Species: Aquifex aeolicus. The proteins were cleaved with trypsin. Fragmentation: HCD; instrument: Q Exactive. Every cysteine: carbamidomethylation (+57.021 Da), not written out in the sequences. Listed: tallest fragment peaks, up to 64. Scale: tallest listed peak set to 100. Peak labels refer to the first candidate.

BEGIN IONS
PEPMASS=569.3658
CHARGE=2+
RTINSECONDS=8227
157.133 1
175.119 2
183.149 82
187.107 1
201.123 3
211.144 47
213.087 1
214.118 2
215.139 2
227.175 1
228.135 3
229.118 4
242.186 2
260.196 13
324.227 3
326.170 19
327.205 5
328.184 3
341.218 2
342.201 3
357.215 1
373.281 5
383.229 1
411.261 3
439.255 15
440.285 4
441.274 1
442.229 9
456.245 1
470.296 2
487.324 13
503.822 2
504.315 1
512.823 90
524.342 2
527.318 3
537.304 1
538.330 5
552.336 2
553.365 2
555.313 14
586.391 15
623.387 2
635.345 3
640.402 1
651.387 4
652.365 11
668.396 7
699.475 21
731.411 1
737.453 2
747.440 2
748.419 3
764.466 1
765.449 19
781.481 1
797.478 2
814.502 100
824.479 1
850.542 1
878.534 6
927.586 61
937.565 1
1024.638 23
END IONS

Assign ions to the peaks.
260.196 = y2+ +LK, 373.281 = y3+ +I, 487.324 = y4+ +N, 586.391 = y5+ +V, 699.475 = y6+ +L, 814.502 = y7+ +D, 927.586 = y8+ +I, 1024.638 = y9+ +P, 512.823 = y9++, 211.144 = b2+ +LP, 324.227 = b3+ +I, 439.255 = b4+ +D, 552.336 = b5+ +L, 765.449 = b7+ +VN, 878.534 = b8+ +I, 242.186 = y2-H2O+, 470.296 = y4-NH3+, 797.478 = y7-NH3+, 503.822 = y9-H2O++, 504.315 = y9-NH3++, 747.440 = b7-H2O+, 748.419 = b7-NH3+, 183.149 = a2+, 411.261 = a4+, 524.342 = a5+, 737.453 = a7+, 850.542 = a8+, 201.123 = int. ID-CO, 214.118 = int. VN, 227.175 = int. IL, 228.135 = int. NI, 229.118 = int. ID, 326.170 = int. PID, 328.184 = int. DLV, 341.218 = int. NIL, 342.201 = int. IDL, 440.285 = int. LVNI, 442.229 = int. DLVN, 652.365 = int. PIDLVN

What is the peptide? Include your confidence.
LPIDLVNILK
Assignment confidence: 0.99

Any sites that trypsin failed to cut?
Zero.

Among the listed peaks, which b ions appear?
b2, b3, b4, b5, b7 and b8.